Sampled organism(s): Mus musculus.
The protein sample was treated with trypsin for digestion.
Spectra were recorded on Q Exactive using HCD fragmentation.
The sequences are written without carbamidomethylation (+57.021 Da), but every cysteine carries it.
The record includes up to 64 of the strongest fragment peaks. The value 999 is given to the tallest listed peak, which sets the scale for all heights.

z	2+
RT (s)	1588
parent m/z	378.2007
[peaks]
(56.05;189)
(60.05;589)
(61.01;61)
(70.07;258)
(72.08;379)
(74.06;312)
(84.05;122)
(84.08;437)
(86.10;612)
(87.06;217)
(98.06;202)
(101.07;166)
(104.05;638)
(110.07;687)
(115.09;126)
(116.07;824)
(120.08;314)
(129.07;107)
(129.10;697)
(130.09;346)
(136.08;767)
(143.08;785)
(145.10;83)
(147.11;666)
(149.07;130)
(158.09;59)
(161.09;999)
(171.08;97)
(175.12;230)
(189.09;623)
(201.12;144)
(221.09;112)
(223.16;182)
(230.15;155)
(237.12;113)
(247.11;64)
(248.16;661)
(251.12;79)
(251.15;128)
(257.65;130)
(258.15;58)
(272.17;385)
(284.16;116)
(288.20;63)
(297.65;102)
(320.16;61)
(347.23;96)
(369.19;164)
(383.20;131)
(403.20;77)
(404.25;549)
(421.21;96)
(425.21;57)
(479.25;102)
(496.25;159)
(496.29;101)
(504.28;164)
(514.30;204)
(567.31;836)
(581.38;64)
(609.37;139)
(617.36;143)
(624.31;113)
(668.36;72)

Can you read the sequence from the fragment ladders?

A precursor at m/z 378.2007 with charge 2+ means a neutral mass of 754.387 Da.

The y series is read from the C-terminus and starts from water plus a proton (19.018):
y1 147.11: +128.09 = K
y2 248.16: +101.05 = T
y3 347.23: +99.07 = V
y4 404.25: +57.02 = G
y5 567.31: +163.06 = Y
y6 668.36: +101.05 = T
Last y -> MH+ (whole peptide): 87.03 = S

The match is STYGVTK (calculated mass 754.386 Da).

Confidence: almost certain, 99%
Ions assigned:
- y1, 147.11
- y2, 248.16
- y3, 347.23
- y4, 404.25
- y5, 567.31
- y5^2+, 284.16
- y6, 668.36
- b2, 189.09
- y1-H2O, 129.10
- y1-NH3, 130.09
- y2-H2O, 230.15
- b2-H2O, 171.08
- a1, 60.05
- a2, 161.09
- precursor-H2O^2+, 369.19
- int(VT), 201.12
- int(YG), 221.09
- int(GVT), 258.15
- int(YGV), 320.16
- int(TYGV), 421.21
- immonium V, 72.08
- immonium T, 74.06
- immonium K-NH3, 84.08
- immonium Y, 136.08